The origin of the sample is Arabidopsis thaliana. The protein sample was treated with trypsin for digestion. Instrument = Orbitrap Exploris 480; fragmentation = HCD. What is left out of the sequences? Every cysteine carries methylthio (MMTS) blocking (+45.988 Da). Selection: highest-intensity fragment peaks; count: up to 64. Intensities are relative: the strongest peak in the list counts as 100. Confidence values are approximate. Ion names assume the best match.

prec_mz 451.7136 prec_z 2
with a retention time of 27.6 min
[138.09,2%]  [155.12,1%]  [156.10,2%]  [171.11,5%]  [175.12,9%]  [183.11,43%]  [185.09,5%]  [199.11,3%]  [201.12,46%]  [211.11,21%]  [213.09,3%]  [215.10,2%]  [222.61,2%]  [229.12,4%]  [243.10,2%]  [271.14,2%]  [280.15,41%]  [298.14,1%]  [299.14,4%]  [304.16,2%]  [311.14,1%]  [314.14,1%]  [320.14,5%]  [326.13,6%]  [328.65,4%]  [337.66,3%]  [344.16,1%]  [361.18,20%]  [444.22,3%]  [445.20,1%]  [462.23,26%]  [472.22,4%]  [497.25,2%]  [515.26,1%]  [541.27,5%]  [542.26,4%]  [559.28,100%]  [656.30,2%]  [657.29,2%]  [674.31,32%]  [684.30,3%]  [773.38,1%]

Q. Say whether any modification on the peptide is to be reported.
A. No.

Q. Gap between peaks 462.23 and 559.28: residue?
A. Here the gap is 97.05, a match for proline (P) with its residue mass of 97.05.

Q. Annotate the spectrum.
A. int(PT-CO) at 171.11, y1 at 175.12, int(DP-CO) at 185.09, int(PT) at 199.11, a2 at 201.12, b2-H2O at 211.11, int(DP) at 213.09, int(VD) at 215.10, y4-H2O++ at 222.61, b2 at 229.12, y5-H2O++ at 271.14, y5++ at 280.15, y2 at 304.16, int(DPT) at 314.14, b3-H2O at 326.13, y6-H2O++ at 328.65, y6++ at 337.66, y3-NH3 at 344.16, y3 at 361.18, y4-H2O at 444.22, y4-NH3 at 445.20, y4 at 462.23, y5-H2O at 541.27, y5-NH3 at 542.26, y5 at 559.28, y6-H2O at 656.30, y6-NH3 at 657.29, y6 at 674.31, y7 at 773.38

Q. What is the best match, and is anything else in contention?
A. {"EVDPTGER": "99%"}

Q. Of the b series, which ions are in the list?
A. b2.

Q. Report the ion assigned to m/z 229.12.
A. The peak at m/z 229.12 is the ion b2, which here means the first 2 residues (EV), charge 1+.